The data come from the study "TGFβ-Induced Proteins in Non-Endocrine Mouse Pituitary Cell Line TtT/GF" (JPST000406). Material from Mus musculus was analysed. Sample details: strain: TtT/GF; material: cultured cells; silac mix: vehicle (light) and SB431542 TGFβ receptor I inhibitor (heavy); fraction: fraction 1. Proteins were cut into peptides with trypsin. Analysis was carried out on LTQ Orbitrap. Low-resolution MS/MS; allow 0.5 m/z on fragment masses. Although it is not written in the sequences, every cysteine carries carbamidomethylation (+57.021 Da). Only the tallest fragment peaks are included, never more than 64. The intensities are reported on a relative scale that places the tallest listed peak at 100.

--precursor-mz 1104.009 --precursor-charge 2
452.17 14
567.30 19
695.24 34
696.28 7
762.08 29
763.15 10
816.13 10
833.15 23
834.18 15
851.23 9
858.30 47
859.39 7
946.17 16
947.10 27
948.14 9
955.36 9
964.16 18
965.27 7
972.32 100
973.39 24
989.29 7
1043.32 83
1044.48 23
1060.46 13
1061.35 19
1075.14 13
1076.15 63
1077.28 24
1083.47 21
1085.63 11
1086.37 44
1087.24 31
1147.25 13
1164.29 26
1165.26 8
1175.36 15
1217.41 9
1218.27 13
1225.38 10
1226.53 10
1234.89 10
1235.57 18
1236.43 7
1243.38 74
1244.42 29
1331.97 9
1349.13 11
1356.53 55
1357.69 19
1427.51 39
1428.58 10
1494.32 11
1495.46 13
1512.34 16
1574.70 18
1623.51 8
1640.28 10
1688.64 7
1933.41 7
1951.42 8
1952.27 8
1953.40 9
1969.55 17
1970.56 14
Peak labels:
452.17  y4
567.30  y5 +D
695.24  y6 +Q
858.30  y7 +Y
972.32  y8 +N
1043.32  y9 +A
1243.38  y11 +EA
1356.53  y12 +L
1427.51  y13 +A
1574.70  y14 +F
1688.64  y15 +N
851.23  b7
964.16  b8 +L
1164.29  b10 +EA
1235.57  b11 +A
1512.34  b13 +NY
1969.55  b17
955.36  y8-NH3
1225.38  y11-H2O
762.08  b6-H2O
833.15  b7-H2O
946.17  b8-H2O
947.10  b8-NH3
1147.25  b10-NH3
1217.41  b11-H2O
1218.27  b11-NH3
1495.46  b13-NH3
1623.51  b14-NH3
696.28  y6 isotope
859.39  y7 isotope
948.14  b8-NH3 isotope
965.27  b8 isotope
973.39  y8 isotope
1044.48  y9 isotope
1165.26  b10 isotope
1236.43  b11 isotope
1244.42  y11 isotope
1357.69  y12 isotope
1428.58  y13 isotope
1970.56  b17 isotope
Best candidate: EMEENFALEAANYQDTIGR[+6.0201]
Confidence: 0.99
Calculated mass: 2205.9944 Da
Species: Mus musculus
Precursor neutral mass: 2206.003 Da